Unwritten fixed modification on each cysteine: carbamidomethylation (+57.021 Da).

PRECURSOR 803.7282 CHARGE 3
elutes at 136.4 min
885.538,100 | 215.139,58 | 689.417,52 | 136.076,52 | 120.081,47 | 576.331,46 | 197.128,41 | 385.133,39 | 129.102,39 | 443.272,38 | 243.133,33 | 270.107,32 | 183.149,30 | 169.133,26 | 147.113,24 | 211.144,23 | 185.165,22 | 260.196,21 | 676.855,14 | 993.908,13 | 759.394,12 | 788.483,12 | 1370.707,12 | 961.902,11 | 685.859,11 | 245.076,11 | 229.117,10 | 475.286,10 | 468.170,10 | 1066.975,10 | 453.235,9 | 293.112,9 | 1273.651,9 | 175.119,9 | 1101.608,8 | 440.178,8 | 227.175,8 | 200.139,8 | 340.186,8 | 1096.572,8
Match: ELLDEYEFPGDDTPIVTGSALK (prob. 98%)
Molecular formula: C108H165N23O39 | Calculated mass: 2408.1635 Da | Precursor error: -0.3 ppm | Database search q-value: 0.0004
What each peak is:
120.081	imm F
129.102	y1-18
136.076	imm Y
147.113	y1
183.149	internal-PI-28
211.144	internal-PI
215.139	a2
227.175	internal-LL
229.117	internal-LD
243.133	b2
245.076	internal-DE
260.196	y2
270.107	internal-PGD
293.112	internal-EY
385.133	internal-PGDD
440.178	internal-YEF
443.272	y9^2
453.235	b4-18
475.286	y5
576.331	y6
676.855	y14-18^2
685.859	y14^2
759.394	y15^2
788.483	y8
885.538	y9
1101.608	y11
1273.651	y13
1370.707	y14

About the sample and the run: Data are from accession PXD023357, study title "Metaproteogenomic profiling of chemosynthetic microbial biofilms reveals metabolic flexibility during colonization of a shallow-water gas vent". Sample conditions: organism: microbial mat metagenome (Epsilon- and Gammaproteobacteria); material: filamentous microbial biofilm; setting: shallow-water marine gas vent, about 3 m depth; extract: total protein, Laemmli buffer and urea, in-gel trypsin digest; method: label-free nanoLC-MS/MS, C18, Q Exactive HF, data-dependent acquisition. The proteins were cleaved with trypsin.